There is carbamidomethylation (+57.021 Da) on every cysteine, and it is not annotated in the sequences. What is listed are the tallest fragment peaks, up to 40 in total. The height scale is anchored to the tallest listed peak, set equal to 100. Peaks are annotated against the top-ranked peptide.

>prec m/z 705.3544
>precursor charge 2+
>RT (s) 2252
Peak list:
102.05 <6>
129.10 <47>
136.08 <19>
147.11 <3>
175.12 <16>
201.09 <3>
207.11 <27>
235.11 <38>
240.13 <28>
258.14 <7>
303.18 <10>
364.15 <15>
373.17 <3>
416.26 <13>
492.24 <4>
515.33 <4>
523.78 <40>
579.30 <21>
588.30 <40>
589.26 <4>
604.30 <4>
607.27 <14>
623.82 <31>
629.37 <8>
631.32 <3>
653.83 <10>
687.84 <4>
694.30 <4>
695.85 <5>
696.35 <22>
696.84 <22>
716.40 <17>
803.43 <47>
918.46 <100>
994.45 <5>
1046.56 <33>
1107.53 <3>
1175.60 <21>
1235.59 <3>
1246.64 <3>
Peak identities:
ion	m/z
y(1)	175.12
y(2)	303.18
y(3)	416.26
y(4)	515.33
y(5)	629.37
y(6)	716.40
y(7)	803.43
y(8)	918.46
y(9)	1046.56
y(9)++	523.78
y(10)	1175.60
y(10)++	588.30
y(11)	1246.64
y(11)++	623.82
b(2)	235.11
b(3)	364.15
b(4)	492.24
b(5)	607.27
b(6)	694.30
b(9)	994.45
b(10)	1107.53
b(11)	1235.59
y(10)-H2O++	579.30
b(5)-H2O	589.26
a(2)	207.11
p-H2O++	696.35
p-NH3++	696.84
int AE	201.09
int EK-H2O	240.13
int EK	258.14
int EKD	373.17
imm E	102.05
imm Y	136.08
Best match: YAEKDSSNVLQR (almost certain, 99%)
Modifications: none; Precursor mass error: -0.3 ppm; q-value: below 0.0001; Measured neutral mass: 1408.694 Da

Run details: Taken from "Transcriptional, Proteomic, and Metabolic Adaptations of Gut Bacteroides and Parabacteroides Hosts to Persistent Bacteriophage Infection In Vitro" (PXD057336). The enzyme used for digestion was trypsin. These are HCD spectra acquired on Orbitrap Exploris 480.